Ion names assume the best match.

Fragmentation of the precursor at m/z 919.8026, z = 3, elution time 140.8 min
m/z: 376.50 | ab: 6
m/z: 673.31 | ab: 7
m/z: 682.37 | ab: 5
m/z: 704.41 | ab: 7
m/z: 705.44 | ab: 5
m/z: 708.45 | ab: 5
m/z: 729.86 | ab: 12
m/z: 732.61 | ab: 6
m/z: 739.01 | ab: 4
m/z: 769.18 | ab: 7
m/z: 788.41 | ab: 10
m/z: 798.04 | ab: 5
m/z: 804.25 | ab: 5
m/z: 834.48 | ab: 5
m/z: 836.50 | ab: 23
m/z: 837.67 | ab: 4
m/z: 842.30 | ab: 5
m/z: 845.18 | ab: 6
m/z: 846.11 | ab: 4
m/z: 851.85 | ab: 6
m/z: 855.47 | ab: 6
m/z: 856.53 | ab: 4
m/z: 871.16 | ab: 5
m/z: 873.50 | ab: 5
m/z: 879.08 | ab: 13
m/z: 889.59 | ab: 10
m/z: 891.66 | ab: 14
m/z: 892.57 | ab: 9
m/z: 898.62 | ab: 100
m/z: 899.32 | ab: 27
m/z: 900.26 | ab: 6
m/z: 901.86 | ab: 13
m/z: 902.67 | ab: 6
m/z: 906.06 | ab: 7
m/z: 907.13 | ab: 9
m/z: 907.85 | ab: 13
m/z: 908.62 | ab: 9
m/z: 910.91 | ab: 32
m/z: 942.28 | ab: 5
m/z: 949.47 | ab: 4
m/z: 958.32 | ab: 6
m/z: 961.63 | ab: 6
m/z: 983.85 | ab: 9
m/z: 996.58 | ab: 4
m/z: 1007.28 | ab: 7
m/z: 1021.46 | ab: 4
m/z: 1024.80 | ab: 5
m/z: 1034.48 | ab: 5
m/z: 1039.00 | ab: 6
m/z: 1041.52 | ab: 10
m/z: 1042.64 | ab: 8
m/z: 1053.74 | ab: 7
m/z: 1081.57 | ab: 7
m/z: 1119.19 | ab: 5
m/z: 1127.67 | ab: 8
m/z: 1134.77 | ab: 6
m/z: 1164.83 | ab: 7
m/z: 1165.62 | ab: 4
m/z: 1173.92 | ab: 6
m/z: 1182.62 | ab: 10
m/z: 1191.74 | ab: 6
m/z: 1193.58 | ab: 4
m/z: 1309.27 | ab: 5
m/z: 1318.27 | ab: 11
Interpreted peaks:
682.37 b10++
708.45 b4
729.86 b11-H2O++
739.01 b11++
788.41 b12++
836.50 b5
837.67 b5 M+1
855.47 y13++
910.91 b14-H2O++
961.63 y15++
1127.67 b18++
1182.62 y8
1191.74 b19++
Peptide call: [TMT6plex]-AM[Oxidation]FLQPDLDSLVDFSTNNQK[TMT6plex]
Estimated confidence: tentative, 55%
Other possibilities: another sequence or form (tentative, 45%)
Neutral mass: 2756.386 Da

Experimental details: Taxonomy: Homo sapiens. Enzymatic digestion was performed using trypsin. Spectra were acquired by CID fragmentation; the instrument was Orbitrap Fusion Lumos. Fragment masses are of low resolution, good to about 0.5 m/z.